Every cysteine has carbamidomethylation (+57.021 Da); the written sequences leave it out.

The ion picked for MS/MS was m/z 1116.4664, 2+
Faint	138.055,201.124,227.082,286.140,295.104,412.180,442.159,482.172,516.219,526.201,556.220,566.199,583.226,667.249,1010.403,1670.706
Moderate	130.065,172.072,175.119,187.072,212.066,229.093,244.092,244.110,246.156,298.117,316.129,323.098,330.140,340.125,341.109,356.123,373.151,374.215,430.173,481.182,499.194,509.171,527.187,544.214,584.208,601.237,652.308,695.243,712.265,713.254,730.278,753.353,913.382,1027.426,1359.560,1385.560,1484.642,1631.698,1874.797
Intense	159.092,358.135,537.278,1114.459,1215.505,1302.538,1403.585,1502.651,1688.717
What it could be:
  NGGEWGEVTSTSNCTDYQAR | 99%
Formula: C90H134N28O37S; Intensity explained: 89%; Backbone bonds with an ion: 18 of 19; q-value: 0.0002; From protein: Serine--tRNA ligase (serS, Q73KB2); Species: Treponema denticola; Neutral mass: 2230.918 Da; Stretches of unproven order: N1-G2
Fragment assignments: 159.092 imm(W), 172.072 b2, 175.119 y1, 187.072 int. GE, 201.124 int. VT, 212.066 b3-NH3, 229.093 b3, 244.092 int. GGE, 244.110 int. WG, 246.156 y2, 286.140 int. GEV, 298.117 int. EW-H2O, 316.129 int. EW, 330.140 a4, 340.125 b4-H2O, 341.109 b4-NH3, 358.135 b4, 373.151 int. GEW, 374.215 y3, 430.173 int. GGEW, 516.219 a5, 526.201 b5-H2O, 527.187 b5-NH3, 537.278 y4, 544.214 b5, 583.226 b6-H2O, 584.208 b6-NH3, 601.237 b6, 652.308 y5, 712.265 b7-H2O, 713.254 b7-NH3, 730.278 b7, 753.353 y6, 913.382 y7, 1010.403 y8-NH3, 1027.426 y8, 1114.459 y9, 1215.505 y10, 1302.538 y11, 1403.585 y12, 1484.642 y13-H2O, 1502.651 y13, 1631.698 y14, 1670.706 y15-H2O, 1688.717 y15, 1874.797 y16

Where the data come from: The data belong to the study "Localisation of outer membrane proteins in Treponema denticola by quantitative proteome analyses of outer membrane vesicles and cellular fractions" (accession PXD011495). In terms of species, the sample is from Treponema denticola ATCC 35405. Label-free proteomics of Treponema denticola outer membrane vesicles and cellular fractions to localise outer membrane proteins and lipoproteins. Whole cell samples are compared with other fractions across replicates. Conditions of this sample: strain: ATCC 35405. Cleaved with trypsin. The measurements were made on Q Exactive.